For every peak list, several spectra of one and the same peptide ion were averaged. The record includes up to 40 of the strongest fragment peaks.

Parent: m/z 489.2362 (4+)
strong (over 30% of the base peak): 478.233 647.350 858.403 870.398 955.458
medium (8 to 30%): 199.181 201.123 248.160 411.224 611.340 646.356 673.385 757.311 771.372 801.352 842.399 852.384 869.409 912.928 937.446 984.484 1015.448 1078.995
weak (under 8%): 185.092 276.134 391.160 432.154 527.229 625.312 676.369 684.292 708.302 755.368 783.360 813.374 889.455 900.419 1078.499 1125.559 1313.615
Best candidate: ISVMGHGM(ox)GIPSC(cam)SIYTK
Match confidence: favoured, 80%
Could also be: ISVM(ox)GHGMGIPSC(cam)SIYTK [outside chance, 20%]
Organism: Escherichia coli
Explained peaks for the leading candidate: y2 +TK at 248.160 | y3 +Y at 411.224 | y5 +SI at 611.340 | y6 +C(cam) at 771.372 | y7 +S at 858.403 | y8 +P at 955.458 | y8(2+) at 478.233 | y10 +GI at 1125.559 | b2 +IS at 201.123 | b6 at 625.312 | y8-18 at 937.446 | PS internal at 185.092 | PSC(cam)S internal at 432.154 | PSC(cam)SIY internal at 708.302

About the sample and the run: The specimen is from Escherichia coli. The experiment used HCD for fragmentation.